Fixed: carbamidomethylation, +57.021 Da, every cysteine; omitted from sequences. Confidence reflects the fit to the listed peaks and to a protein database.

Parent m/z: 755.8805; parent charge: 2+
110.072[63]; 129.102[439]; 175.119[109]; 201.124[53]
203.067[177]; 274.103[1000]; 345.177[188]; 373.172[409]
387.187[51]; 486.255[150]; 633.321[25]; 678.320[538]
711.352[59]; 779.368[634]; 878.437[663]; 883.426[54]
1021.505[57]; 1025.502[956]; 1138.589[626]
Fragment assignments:
y1+: 175.119
int VT: 201.124
b2+: 203.067
b3+: 274.103
a4+: 345.177
b4+: 373.172
b5+: 486.255
b6+: 633.321
y5+: 678.320
y6+: 779.368
y7+: 878.437
y8+: 1025.502
y9+: 1138.589
Plausible peptides:
* SDAVLFVTPEYNR (high, 99%)
Modifications: none
Elemental formula: C68H103N17O22
Matched intensity: 88%
Protein: Quinone reductase (chrR, Q88FF8)
Organism: Pseudomonas putida
Precursor neutral mass: 1509.746 Da
Order not fixed by the main ion series: S1-D2, P9-N12

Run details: The sample is from Pseudomonas putida KT2440. The sample: strain: PaW85 (KT2440 isogenic); material: whole cells; genotype: wild type; medium: M9 glucose + casamino acids; time: mid-log phase. For digestion, trypsin was used. The spectra were recorded on LTQ Orbitrap XL.